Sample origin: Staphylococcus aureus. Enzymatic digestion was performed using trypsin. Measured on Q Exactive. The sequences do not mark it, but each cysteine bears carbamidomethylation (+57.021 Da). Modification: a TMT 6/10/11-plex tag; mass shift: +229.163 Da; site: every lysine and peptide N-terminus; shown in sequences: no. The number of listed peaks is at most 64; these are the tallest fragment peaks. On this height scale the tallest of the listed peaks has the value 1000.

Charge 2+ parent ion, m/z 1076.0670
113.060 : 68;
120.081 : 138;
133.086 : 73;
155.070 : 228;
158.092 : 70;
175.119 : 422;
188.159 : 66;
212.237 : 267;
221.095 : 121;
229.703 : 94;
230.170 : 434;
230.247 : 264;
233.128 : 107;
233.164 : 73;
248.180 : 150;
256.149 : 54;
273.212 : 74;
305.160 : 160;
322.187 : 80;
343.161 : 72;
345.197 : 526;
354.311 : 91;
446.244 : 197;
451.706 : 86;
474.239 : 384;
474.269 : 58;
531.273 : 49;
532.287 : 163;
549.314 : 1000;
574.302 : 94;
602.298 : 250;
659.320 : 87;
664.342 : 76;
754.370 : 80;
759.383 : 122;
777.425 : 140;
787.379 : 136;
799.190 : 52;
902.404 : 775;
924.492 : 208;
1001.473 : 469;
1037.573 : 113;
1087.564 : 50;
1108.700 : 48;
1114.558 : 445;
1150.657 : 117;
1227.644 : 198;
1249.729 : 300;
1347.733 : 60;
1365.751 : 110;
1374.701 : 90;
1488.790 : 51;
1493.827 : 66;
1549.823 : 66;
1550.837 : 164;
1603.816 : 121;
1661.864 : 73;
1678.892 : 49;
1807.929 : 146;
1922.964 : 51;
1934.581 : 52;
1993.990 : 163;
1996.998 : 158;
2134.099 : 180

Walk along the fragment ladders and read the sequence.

The neutral mass is 2150.119 Da for the 2+ precursor at m/z 1076.0670.

Start at 19.018 (water plus a proton) and follow the y series from the C-terminus:
y1 175.119: +156.101 = R
y2 322.187: +147.068 = F
y4 549.314: +227.127 = a mass that would fit A + R, or L/I + N, or Q + V
y5 664.342: +115.028 = D
y6 777.425: +113.083 = L/I
y7 924.492: +147.067 = F
y8 1037.573: +113.081 = L/I
y9 1150.657: +113.084 = L/I
y10 1249.729: +99.072 = V
y 1549.823: +300.094 = a gap of unknown composition
Mass difference, last y ion to MH+: 601.30 = tentatively W + W, after taking off the terminal +229.16

b series read N-terminus first; origin at a proton (1.007):
b1 345.197: +344.190 = D with the terminal +229.16
b2 474.239: +129.042 = E
b3 602.298: +128.059 = Q
b4 659.320: +57.022 = G
b5 787.379: +128.059 = Q
b6 902.404: +115.025 = D
b7 1001.473: +99.069 = V
b8 1114.558: +113.085 = L/I
b9 1227.644: +113.086 = L/I
b10 1374.701: +147.057 = F

So far the sequence reads DEQGQDVLLFLD[227.127]FR, with masses in place of the unread parts. Each L may be isoleucine.

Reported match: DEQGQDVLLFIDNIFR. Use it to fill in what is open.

227.127: NI, 227.127 by calculation
Peptide mass: 2150.121 Da (calculated).

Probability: 99%
Peak annotations:
- 120.081: immonium F
- 158.092: y1-NH3+
- 175.119: y1+
- 230.170: cleaved tag
- 305.160: y2-NH3+
- 322.187: y2+
- 343.161: QDV internal
- 345.197: b1+
- 446.244: a2+
- 474.239: b2+
- 532.287: y4-NH3+
- 549.314: y4+
- 574.302: a3+
- 602.298: b3+
- 659.320: b4+
- 664.342: y5+
- 759.383: a5+
- 777.425: y6+
- 787.379: b5+
- 902.404: b6+
- 924.492: y7+
- 1001.473: b7+
- 1037.573: y8+
- 1114.558: b8+
- 1150.657: y9+
- 1227.644: b9+
- 1249.729: y10+
- 1347.733: y11-NH3+
- 1374.701: b10+
- 1549.823: y13+